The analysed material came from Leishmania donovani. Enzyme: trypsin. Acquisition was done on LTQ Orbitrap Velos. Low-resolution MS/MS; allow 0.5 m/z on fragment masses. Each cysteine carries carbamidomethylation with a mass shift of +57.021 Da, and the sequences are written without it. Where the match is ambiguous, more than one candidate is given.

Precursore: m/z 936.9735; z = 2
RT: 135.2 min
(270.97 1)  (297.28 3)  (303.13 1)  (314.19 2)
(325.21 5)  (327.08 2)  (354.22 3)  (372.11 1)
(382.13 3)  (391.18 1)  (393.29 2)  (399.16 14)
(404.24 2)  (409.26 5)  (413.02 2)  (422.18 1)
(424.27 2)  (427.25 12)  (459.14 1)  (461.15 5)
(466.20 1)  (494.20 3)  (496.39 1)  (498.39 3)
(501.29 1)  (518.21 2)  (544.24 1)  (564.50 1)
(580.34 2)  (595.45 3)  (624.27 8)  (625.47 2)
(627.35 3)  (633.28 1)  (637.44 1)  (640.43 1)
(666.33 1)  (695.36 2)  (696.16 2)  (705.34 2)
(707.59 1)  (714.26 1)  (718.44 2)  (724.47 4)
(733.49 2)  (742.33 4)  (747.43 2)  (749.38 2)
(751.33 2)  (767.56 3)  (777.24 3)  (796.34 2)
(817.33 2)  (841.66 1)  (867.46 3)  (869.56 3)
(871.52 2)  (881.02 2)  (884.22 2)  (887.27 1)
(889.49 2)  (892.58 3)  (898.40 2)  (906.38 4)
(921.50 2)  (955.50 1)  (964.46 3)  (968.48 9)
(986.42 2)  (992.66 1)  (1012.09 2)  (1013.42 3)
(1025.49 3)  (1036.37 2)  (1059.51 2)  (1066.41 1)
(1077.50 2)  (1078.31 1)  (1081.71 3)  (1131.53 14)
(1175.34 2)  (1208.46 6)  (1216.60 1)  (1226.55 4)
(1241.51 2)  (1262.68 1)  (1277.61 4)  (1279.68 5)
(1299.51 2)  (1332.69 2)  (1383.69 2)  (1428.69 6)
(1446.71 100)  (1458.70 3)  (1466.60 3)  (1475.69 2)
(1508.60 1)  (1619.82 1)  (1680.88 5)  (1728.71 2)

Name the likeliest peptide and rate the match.
AGGAGIPAFYTATAYGTQR (99%)

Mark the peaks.
y(3) at 404.24 | y(4) at 461.15 | y(5) at 624.27 | y(6) at 695.36 | y(7) at 796.34 | y(8) at 867.46 | y(9) at 968.48 | y(10) at 1131.53 | y(13) at 1446.71 | b(6) at 427.25 | b(8) at 595.45 | b(9) at 742.33 | b(12) at 1077.50 | y(12)-NH3 at 1332.69 | y(13)-H2O at 1428.69 | b(6)-H2O at 409.26 | b(9)-H2O at 724.47 | b(12)-H2O at 1059.51 | b(18)-H2O at 1680.88 | a(6) at 399.16 | b(12) isotope at 1078.31

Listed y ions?
y3, y4, y5, y6, y7, y8, y9, y10 and y13.

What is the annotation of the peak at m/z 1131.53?
For m/z 1131.53, the assignment is y(10): the last 10 residues (YTATAYGTQR), charge 1+.

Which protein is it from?
Succinyl-CoA:3-ketoacid-coenzyme A transferase (CGC20_10225, A0A3Q8IMK1), residues 119 to 137.

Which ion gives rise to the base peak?
m/z 1446.71: y(13), the last 13 residues (PAFYTATAYGTQR), charge 1+.